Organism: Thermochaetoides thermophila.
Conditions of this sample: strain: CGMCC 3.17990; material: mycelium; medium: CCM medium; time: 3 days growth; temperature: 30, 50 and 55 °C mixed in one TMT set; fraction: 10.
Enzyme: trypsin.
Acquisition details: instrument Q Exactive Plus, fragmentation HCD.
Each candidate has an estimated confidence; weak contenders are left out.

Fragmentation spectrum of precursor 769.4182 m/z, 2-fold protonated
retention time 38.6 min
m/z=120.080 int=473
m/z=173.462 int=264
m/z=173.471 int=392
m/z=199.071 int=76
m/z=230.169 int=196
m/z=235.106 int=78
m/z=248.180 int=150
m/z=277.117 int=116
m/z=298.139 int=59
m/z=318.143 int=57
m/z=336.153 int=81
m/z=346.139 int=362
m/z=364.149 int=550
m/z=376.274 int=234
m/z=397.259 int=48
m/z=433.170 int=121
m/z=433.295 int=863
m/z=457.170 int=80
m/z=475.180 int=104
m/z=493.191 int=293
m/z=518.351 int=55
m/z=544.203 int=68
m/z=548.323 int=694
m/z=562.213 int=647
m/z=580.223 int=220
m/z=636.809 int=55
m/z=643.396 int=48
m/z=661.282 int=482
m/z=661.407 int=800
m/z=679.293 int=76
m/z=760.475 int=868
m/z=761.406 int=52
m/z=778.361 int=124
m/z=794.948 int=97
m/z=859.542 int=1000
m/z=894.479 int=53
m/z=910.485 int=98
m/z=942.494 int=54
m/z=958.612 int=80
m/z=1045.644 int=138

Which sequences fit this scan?
(ac)-SSFESVVVIDGK(tmt)
Confidence: firm

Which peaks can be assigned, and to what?
imm. F = 120.080, b2-H2O = 199.071, whole tag = 230.169, int(SF) = 235.106, int(FE) = 277.117, a3 = 336.153, b3-H2O = 346.139, b3 = 364.149, y1 = 376.274, y2 = 433.295, b4-H2O = 475.180, b4 = 493.191, y3 = 548.323, b5-H2O = 562.213, b5 = 580.223, y4-H2O = 643.396, b6-H2O = 661.282, y4 = 661.407, b6 = 679.293, y5 = 760.475, b7 = 778.361, y6 = 859.542, y7 = 958.612, y8 = 1045.644